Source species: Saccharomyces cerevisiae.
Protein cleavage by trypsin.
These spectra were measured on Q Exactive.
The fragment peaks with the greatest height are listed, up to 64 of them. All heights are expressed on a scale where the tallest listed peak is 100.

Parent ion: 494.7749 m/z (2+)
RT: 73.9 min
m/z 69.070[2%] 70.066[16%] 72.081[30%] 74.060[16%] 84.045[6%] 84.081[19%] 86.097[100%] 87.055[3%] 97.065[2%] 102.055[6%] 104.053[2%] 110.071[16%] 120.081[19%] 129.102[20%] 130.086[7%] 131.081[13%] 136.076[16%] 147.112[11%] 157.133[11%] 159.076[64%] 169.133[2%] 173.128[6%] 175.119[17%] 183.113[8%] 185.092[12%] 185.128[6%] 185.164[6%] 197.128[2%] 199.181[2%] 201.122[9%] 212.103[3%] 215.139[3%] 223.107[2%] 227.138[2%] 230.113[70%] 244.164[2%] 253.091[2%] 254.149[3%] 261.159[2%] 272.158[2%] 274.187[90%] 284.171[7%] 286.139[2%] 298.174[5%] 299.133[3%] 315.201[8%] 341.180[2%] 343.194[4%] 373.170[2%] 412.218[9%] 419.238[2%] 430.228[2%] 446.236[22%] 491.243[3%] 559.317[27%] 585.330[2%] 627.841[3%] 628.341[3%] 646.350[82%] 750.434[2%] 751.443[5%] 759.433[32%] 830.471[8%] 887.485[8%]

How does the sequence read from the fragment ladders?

The neutral mass calculated from the precursor m/z 494.7749 and charge 2+ is 987.535 Da.

The y ions, taken from the C-terminus, build up from water plus a proton (19.018):
y1 175.119: +156.101 = R
y2 274.187: +99.068 = V
y4 446.236: +172.049 = maybe D + G; order not shown
y5 559.317: +113.081 = L/I
y6 646.350: +87.033 = S
y7 759.433: +113.083 = L/I
y8 830.471: +71.038 = A
y9 887.485: +57.014 = G
Subtracting the last y ion from MH+: 101.06 = T

b series, N-terminal residue first, counted from a proton (1.007):
b2 159.076: +158.069 = maybe A + S, or G + T; order not shown
b3 230.113: +71.037 = A
b4 343.194: +113.081 = L/I
b5 430.228: +87.034 = S

These steps get as far as TGALSL[172.049]VR, leaving the gaps open. Leu and Ile weigh the same, so both are written L.

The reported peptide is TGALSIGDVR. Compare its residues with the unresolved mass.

GD weighs 172.048, for the gap of 172.049.
Total: 987.535 Da calculated, 987.535 Da from the precursor.

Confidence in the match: 0.99
Fragment matches: 72.08 [V immonium]; 74.06 [a1+]; 86.10 [L/I immonium]; 131.08 [a2+]; 157.13 [internal AL-CO]; 159.08 [b2+]; 173.13 [internal LS-CO]; 175.12 [y1+]; 183.11 [internal LS-H2O]; 185.13 [internal AL]; 201.12 [internal LS]; 212.10 [b3-H2O+]; 230.11 [b3+]; 254.15 [internal ALS-H2O]; 272.16 [internal ALS]; 274.19 [y2+]; 286.14 [internal IGD]; 315.20 [a4+]; 343.19 [b4+]; 373.17 [internal SIGD]; 412.22 [b5-H2O+]; 430.23 [b5+]; 446.24 [y4+]; 559.32 [y5+]; 628.34 [y6-H2O+]; 646.35 [y6+]; 759.43 [y7+]; 830.47 [y8+]; 887.49 [y9+]